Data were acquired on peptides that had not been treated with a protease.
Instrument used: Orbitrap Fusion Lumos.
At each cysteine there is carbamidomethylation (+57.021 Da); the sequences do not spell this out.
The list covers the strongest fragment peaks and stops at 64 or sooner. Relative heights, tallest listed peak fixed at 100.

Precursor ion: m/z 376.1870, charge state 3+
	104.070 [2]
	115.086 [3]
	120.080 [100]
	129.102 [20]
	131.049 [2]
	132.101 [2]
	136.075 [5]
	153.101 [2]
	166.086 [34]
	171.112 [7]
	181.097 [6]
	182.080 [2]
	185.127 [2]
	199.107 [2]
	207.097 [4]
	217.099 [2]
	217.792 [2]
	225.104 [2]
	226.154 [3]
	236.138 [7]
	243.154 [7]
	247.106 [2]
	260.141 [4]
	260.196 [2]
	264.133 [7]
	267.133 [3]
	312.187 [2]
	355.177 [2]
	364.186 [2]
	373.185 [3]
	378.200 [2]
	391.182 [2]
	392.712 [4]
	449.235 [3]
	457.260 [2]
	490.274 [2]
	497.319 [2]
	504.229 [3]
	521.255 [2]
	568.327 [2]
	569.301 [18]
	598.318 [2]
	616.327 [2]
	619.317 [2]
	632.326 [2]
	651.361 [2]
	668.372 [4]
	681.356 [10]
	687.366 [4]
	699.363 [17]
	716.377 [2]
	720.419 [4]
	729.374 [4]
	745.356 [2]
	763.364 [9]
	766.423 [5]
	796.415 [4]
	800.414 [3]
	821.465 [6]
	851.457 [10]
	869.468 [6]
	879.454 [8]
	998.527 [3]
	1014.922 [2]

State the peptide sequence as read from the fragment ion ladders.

The precursor's neutral mass is 1125.539 Da, given m/z 376.1870 and charge 3+.

y ladder as read from the C-terminus, with water plus a proton (19.018) as the base:
y1 166.086: +147.068 = F
y2 267.133: +101.047 = T
y3 364.186: +97.053 = P
Mass difference, last y ion to MH+: 762.36 = residues left unassigned

b ladder, read from the N-terminal end, beginning with a proton (1.007):
b? 373.185: +372.178 = a mass that would fit W + W
b? 504.229: +131.044 = M
b? 632.326: +128.097 = K
b? 763.364: +131.038 = M
From the final b ion to the whole peptide (MH+ minus water): 345.17 = residues left unassigned

Together the steps give <372.178>MKMPTF, with each open stretch written as its mass.

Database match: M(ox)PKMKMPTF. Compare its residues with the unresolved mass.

The gap of 372.178 is M(ox)PK, calculated 372.183.
Total: 1125.538 Da calculated, 1125.539 Da from the precursor.

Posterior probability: 90%
Runners-up: MPKM(ox)KMPTF - 10%
Fragment assignments for the leading candidate: y1 +F at 166.086 | y2 +T at 267.133 | y3 +P at 364.186 | b3 +M(ox)PK at 373.185 | b4 +M at 504.229 | b5 +K at 632.326 | b6 +M at 763.364 | b2-CH4SO at 181.097 | b3-H2O at 355.177 | b5-CH4SO at 568.327 | b6-CH4SO at 699.363 | b6-H2O at 745.356 | b7-CH4SO at 796.415 | a2 at 217.099 | internal PT-CO at 171.112 | internal PT at 199.107 | internal PK at 226.154 | internal KM at 260.141 | internal MKM at 391.182 | internal PKMKM at 616.327 | imm F at 120.080